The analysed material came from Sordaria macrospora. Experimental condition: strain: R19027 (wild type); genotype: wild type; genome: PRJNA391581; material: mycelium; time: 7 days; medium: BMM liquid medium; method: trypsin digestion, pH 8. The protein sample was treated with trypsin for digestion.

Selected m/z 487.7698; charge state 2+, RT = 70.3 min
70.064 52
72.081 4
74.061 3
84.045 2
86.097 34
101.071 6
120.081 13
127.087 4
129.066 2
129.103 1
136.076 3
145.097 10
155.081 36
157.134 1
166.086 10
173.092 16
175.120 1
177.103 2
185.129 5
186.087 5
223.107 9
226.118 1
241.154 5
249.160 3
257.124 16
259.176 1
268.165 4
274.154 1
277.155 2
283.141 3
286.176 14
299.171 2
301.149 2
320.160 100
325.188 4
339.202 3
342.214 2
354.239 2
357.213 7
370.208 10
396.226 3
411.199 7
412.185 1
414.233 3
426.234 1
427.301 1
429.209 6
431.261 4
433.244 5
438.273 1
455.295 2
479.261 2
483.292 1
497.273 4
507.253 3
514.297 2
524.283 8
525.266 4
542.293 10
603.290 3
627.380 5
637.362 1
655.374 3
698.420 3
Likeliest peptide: TAIAGQIPGF
Match confidence: 99%
Formula: C45H71N11O13
Calculated monoisotopic mass: 973.5233 Da
Precursor error: +1.8 ppm
Share of listed intensity explained: 83%
Species: Sordaria macrospora
Observed mass: 973.525 Da
Peptide ends: one end was not made by the enzyme
Stretches of unproven order: T1-A2
Ion assignments:
70.064 52 Imm-P
72.081 4 ?
74.061 3 a1+
84.045 2 Imm-Q-NH3
86.097 34 Imm-L/I
101.071 6 Imm-Q
120.081 13 Imm-F
127.087 4 ?
129.066 2 internal AG
129.103 1 ?
136.076 3 ?
145.097 10 a2+
155.081 36 b2-H2O+
157.134 1 internal AI-CO
166.086 10 y1+
173.092 16 b2+
175.120 1 ?
177.103 2 ?
185.129 5 internal AI
186.087 5 internal GQ
223.107 9 y2+
226.118 1 ?
241.154 5 ?
249.160 3 ?
257.124 16 internal AGQ
259.176 1 ?
268.165 4 b3-H2O+
274.154 1 ?
277.155 2 ?
283.141 3 ?
286.176 14 b3+
299.171 2 internal GQI
301.149 2 ?
320.160 100 y3+
325.188 4 ?
339.202 3 b4-H2O+
342.214 2 ?
354.239 2 ?
357.213 7 b4+
370.208 10 internal IAGQ
396.226 3 b5-H2O+
411.199 7 ?
412.185 1 ?
414.233 3 b5+
426.234 1 ?
427.301 1 ?
429.209 6 ?
431.261 4 ?
433.244 5 y4+
438.273 1 ?
455.295 2 ?
479.261 2 ?
483.292 1 ?
497.273 4 ?
507.253 3 ?
514.297 2 a6+
524.283 8 b6-H2O+
525.266 4 b6-NH3+
542.293 10 b6+
603.290 3 ?
627.380 5 a7+
637.362 1 b7-H2O+
655.374 3 b7+
698.420 3 ?